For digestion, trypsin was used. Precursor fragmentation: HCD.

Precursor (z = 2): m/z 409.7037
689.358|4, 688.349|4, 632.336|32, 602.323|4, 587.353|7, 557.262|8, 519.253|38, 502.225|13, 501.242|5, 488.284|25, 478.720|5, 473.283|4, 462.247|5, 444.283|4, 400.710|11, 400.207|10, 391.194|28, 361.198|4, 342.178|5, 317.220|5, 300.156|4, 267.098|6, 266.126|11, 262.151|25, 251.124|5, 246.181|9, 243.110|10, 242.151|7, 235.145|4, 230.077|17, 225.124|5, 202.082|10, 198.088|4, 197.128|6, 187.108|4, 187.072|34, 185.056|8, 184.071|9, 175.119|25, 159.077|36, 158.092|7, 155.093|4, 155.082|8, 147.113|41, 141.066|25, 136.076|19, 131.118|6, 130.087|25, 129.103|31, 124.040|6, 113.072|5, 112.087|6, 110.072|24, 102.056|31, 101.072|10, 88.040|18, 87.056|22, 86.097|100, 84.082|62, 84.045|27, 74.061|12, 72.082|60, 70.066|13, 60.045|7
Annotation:
175.119,y1 +R
262.151,y2 +S
391.194,y3 +E
519.253,y4 +Q
632.336,y5 +L
187.072,b2 +GE
300.156,b3 +L
557.262,b5 +QE
158.092,y1-NH3
501.242,y4-H2O
502.225,y4-NH3
251.124,y4-H2O++
159.077,a2
60.045,imm S
84.045,imm E-H2O
86.097,imm L/I
101.072,imm Q
102.056,imm E
112.087,imm R-NH3
Interpretation: GELQESR (prob. 99%)
Precursor mass error: -0.2 ppm; Matched intensity: 43%; Backbone bonds with an ion: 5 of 6; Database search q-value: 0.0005; Observed mass: 817.393 Da; Residues whose order the peaks leave open: G1-E2